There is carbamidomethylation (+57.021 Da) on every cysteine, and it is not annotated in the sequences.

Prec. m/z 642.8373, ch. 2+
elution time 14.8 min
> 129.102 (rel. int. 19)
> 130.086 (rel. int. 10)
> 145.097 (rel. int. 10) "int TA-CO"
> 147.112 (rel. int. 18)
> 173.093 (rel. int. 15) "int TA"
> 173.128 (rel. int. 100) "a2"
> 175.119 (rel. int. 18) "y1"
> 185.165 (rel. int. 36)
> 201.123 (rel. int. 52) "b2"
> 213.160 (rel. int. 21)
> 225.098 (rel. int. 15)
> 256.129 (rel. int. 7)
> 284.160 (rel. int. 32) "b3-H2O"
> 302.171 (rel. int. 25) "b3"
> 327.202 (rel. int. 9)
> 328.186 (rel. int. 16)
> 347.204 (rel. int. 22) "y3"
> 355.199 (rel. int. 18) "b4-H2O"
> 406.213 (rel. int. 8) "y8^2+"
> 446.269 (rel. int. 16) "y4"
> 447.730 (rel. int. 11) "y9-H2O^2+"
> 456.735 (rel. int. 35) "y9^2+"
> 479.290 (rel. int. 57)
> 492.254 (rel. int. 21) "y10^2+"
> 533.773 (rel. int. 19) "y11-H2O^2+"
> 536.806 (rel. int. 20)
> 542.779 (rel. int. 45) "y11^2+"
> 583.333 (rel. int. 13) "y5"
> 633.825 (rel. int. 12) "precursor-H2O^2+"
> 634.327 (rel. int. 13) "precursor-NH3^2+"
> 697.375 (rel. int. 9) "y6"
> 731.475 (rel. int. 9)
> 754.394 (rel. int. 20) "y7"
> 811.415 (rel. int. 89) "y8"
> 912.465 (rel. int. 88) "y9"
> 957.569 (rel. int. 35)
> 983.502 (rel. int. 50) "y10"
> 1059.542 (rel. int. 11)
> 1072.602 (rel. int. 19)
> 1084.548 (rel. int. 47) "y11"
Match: SLTATGGNHVTAR
Confidence: confident
Other possibilities: none
Chemical formula: C52H89N19O19; Explained intensity: 72%; Bonds covered: 10 of 12; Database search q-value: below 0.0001; Source protein: Filamin-C (Flnc, Q8VHX6); Protein positions: 1280-1292; Neutral mass: 1283.660 Da; Order taken from the database: S1-L2, T11-A12
Likely co-fragmented peptide: VLDPEGKGTIKK (2+, m/z 642.88): 147.112 [y1], 213.160 [b2], 328.186 [b3], 731.475 [y7], 957.569 [y9], 1072.602 [y10]

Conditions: Source species: Mus musculus. Protein cleavage by trypsin. Mass spectrometer Q Exactive HF, fragmentation HCD.